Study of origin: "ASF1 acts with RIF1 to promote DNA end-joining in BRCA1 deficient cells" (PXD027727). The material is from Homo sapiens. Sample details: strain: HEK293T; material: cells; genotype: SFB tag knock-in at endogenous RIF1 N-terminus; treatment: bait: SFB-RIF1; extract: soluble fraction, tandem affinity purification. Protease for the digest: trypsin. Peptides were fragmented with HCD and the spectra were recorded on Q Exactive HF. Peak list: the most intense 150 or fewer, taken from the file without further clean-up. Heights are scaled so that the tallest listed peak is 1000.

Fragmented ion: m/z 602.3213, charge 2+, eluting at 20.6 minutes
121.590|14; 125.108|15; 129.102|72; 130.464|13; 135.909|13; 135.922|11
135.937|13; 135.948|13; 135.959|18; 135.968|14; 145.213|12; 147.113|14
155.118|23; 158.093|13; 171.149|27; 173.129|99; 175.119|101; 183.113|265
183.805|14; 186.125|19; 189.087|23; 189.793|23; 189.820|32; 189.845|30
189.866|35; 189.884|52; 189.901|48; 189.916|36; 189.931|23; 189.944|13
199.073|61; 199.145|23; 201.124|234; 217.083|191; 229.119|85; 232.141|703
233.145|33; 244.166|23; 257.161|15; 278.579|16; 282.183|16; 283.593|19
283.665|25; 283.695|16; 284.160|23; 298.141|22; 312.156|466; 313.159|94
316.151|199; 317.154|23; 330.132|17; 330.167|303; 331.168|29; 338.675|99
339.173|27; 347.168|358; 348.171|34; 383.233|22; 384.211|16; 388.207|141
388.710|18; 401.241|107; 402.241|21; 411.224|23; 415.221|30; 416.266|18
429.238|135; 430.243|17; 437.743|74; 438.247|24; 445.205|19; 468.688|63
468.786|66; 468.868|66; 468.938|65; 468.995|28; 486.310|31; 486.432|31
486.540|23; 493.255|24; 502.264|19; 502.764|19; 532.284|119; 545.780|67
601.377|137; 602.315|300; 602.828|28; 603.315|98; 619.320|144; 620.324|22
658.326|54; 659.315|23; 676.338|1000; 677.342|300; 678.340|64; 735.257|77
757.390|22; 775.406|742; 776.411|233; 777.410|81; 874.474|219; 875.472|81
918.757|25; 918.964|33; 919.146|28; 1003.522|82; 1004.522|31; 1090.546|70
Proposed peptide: LSEVVGSGKDGR
Est. probability: 99%
Elemental formula: C49H86N16O19
Calculated monoisotopic mass: 1202.6255 Da
Mass error: +2.1 ppm
Matched intensity: 80%
Bond coverage: 10 of 11
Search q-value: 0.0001
Measured neutral mass: 1202.628 Da
Assigned peaks:
mz,ion
158.093,y1-NH3
171.149,int(VV-CO)
173.129,a2
175.119,y1
183.113,b2-H2O
186.125,int(GK)
189.087,int(SE-CO)
199.073,int(SE-H2O)
199.145,int(VV)
201.124,b2
217.083,int(SE)
229.119,int(EV)
232.141,y2
233.145,y2 13C
298.141,int(SEV-H2O)
312.156,b3-H2O
313.159,b3-H2O 13C
316.151,int(SEV)
317.154,int(SEV) 13C
330.167,b3
331.168,b3 13C
338.675,y7++
339.173,y7++ 13C
347.168,y3
348.171,y3 13C
388.207,y8++
388.710,y8++ 13C
401.241,a4
402.241,a4 13C
411.224,b4-H2O
415.221,int(SEVV)
429.238,b4
430.243,b4 13C
437.743,y9++
438.247,y9++ 13C
493.255,y10-H2O++
502.264,y10++
502.764,y10++ 13C
532.284,y5
545.780,y11++
619.320,y6
620.324,y6 13C
658.326,y7-H2O
659.315,y7-NH3
676.338,y7
677.342,y7 13C
678.340,y7 13C2
757.390,y8-H2O
775.406,y8
776.411,y8 13C
777.410,y8 13C2
874.474,y9
875.472,y9 13C
1003.522,y10
1004.522,y10 13C
1090.546,y11